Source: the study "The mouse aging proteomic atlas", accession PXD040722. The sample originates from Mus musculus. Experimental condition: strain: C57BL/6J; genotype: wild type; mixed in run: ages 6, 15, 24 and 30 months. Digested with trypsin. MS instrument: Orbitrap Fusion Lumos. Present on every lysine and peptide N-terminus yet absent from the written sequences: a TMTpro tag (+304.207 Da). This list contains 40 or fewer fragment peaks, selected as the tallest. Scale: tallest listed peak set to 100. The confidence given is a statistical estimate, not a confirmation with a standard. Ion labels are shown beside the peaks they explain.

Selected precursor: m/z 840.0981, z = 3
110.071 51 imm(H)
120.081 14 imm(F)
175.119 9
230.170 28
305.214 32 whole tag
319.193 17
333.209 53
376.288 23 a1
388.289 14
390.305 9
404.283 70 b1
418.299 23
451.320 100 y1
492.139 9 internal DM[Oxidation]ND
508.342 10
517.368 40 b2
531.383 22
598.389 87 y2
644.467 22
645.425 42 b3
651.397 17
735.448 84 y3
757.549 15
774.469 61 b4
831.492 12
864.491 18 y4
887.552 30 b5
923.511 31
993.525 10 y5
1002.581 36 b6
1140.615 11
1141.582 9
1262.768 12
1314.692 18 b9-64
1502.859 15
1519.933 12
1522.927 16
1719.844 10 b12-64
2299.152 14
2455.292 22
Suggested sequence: VLQELDM[Oxidation]NDFEEHFK
Chance of being right: 99%
Theoretical neutral mass: 2517.2707 Da
Error: +0.7 ppm
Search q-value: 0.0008
Source protein: Formin-like protein 1 (Fmnl1, Q9JL26)
Location: 663-677
Species: Mus musculus
Neutral mass: 2517.272 Da
Order not fixed by the main ion series: M7-F10